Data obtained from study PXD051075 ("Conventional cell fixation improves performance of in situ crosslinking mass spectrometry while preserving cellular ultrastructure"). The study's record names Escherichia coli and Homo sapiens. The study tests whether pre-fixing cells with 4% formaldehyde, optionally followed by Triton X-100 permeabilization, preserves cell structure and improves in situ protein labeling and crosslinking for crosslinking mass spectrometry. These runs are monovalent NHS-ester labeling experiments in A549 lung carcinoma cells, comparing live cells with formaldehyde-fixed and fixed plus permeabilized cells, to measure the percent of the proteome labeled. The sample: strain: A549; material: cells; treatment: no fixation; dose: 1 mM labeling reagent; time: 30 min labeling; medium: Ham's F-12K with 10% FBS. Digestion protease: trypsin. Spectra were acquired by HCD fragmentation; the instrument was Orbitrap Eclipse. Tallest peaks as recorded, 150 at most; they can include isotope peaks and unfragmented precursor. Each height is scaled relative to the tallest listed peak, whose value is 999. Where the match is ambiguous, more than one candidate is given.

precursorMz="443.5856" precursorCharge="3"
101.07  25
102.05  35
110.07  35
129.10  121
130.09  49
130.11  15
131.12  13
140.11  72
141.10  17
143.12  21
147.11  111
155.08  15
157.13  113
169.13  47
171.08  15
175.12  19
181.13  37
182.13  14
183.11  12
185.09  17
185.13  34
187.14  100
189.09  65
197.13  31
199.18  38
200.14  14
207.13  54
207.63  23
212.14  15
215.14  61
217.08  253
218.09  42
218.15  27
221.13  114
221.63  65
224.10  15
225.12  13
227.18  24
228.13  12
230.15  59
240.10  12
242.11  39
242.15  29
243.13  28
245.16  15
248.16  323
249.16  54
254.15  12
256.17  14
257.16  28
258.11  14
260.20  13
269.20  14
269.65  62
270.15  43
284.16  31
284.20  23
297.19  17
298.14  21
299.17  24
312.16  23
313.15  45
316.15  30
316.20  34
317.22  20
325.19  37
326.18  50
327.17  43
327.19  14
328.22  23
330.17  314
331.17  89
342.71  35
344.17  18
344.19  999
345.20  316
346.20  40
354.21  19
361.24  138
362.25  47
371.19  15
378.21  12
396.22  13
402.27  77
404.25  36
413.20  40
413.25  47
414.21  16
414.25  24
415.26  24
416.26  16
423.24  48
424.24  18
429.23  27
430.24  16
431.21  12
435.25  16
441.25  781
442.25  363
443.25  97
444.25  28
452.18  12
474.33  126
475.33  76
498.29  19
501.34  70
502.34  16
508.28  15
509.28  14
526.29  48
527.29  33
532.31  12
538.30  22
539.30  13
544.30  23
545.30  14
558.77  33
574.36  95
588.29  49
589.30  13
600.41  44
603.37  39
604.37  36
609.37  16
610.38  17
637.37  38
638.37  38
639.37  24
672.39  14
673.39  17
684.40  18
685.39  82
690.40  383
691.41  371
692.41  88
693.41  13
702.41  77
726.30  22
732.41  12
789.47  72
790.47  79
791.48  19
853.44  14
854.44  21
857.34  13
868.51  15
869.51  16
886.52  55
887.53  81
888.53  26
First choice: IQEAGTEVVK(+56.03)AK, probability 40% / none of these, probability 60%
Peak identities: imm(Q) = 101.07; imm(E) = 102.05; y1-H2O = 129.10; y1-NH3 = 130.09; y1-H2O isotope = 130.11; y1 = 147.11; y2-H2O = 200.14; y2 = 218.15; b2-NH3 = 225.12; b2 = 242.15; b3 = 371.19; y3 = 402.27; y8-H2O++ = 435.25; y4 = 501.34; y4 isotope = 502.34; y10++ = 544.30; y5 = 600.41; y8-H2O = 869.51; y8 = 887.53; y8 isotope = 888.53